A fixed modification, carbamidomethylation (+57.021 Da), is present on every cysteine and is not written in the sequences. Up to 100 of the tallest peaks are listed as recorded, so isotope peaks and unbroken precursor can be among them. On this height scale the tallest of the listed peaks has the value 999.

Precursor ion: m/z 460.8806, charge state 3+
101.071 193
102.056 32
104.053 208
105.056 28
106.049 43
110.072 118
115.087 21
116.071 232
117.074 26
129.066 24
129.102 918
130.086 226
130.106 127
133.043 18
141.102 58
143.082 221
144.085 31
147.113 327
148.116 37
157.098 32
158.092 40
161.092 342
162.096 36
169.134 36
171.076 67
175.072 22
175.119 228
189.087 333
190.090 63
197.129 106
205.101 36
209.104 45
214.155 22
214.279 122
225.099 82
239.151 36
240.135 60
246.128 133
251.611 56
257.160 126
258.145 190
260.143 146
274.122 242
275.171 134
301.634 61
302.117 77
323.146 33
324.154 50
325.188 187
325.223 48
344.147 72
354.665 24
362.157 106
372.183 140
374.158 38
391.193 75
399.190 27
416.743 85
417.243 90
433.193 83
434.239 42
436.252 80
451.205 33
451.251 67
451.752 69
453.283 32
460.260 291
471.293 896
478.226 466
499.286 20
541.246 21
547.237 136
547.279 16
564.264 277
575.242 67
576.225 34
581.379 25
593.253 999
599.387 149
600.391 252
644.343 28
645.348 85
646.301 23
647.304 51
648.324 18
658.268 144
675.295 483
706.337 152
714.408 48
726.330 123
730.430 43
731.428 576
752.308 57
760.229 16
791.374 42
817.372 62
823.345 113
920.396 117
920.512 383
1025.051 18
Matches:
  SHHANQIDSSER (confidence 99%)
Elemental formula: C54H85N21O22; Calculated mass: 1379.6178 Da; Error: +1.6 ppm; Matched intensity: 29%; Bond coverage: 10 of 11; Protein match: Secretogranin-1 (chgb.S, A0A1L8G1P6); Residues: 278-289; Protein's organism: Xenopus laevis; Precursor neutral mass: 1379.620 Da
Annotated peaks: 101.071 [Q immonium] | 102.056 [E immonium] | 110.072 [H immonium] | 158.092 [y1-NH3] | 175.119 [y1] | 225.099 [b2] | 274.122 [b5(2+)] | 323.146 [internal HAN] | 344.147 [b3-H2O] | 362.157 [b3] | 391.193 [y3] | 433.193 [b4] | 451.205 [internal HANQ] | 478.226 [y4] | 547.237 [b5] | 575.242 [y5-H2O] | 576.225 [y5-NH3] | 593.253 [y5] | 647.304 [y11(2+)] | 658.268 [b6-NH3] | 675.295 [b6] | 706.337 [y6] | 817.372 [y7-NH3]

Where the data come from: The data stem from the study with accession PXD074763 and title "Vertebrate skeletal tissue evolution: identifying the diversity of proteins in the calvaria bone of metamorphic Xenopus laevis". This one is from Xenopus laevis. The sample: material: calvaria bone (frontoparietal); time: stage NF60 (metamorphic tadpole). The enzyme used for digestion was trypsin. Data acquired on Q Exactive HF-X. Note that fragments of known charge are reported as if singly charged.